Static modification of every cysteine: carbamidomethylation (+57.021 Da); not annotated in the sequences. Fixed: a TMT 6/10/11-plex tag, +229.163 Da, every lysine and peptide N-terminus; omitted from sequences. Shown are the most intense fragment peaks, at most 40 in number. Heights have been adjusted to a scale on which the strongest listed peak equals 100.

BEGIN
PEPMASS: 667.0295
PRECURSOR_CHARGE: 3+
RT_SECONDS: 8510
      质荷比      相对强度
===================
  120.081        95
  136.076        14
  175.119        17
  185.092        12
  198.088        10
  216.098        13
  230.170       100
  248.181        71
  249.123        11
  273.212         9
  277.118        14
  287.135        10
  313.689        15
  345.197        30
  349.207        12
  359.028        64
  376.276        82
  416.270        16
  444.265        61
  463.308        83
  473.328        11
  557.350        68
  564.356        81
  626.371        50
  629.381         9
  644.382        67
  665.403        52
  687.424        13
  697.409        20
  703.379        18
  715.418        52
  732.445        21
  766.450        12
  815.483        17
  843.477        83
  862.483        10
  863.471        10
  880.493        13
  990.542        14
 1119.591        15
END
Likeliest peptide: DVISAQFENTTTSK, probability 0.99
PTMs: only the fixed ones
Formula: C81[13C]8H145N19[15N]2O30
Theoretical neutral mass: 1998.0675 Da
Share of listed intensity explained: 80%
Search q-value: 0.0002
Taxon: Homo sapiens
Measured neutral mass: 1998.067 Da
Annotation:
120.081: immonium F
198.088: internal-NT-H2O
216.098: internal-NT
230.170: intact tag
249.123: internal-FE-CO
277.118: internal-FE
287.135: internal-SAQ
345.197: b_1
376.276: y_1
416.270: a_2
444.265: b_2
463.308: y_2
557.350: b_3
564.356: y_3
626.371: b_4-H2O
644.382: b_4
665.403: y_4
687.424: a_5
697.409: b_5-H2O
715.418: b_5
766.450: y_5
815.483: a_6
843.477: b_6
862.483: y_6-H2O
863.471: y_6-NH3
880.493: y_6
990.542: b_7
1119.591: b_8

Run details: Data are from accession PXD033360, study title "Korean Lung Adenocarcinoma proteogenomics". This one is from Homo sapiens. Experimental condition: material: lung tissue; clinical group: never-smoker lung adenocarcinoma without EGFR or ALK alteration; extract: tryptic peptides, high-pH reversed-phase fraction, global proteome; fraction: 17. The peptides result from digestion with trypsin. The fragmentation method was HCD, and the measurements were made on Q Exactive.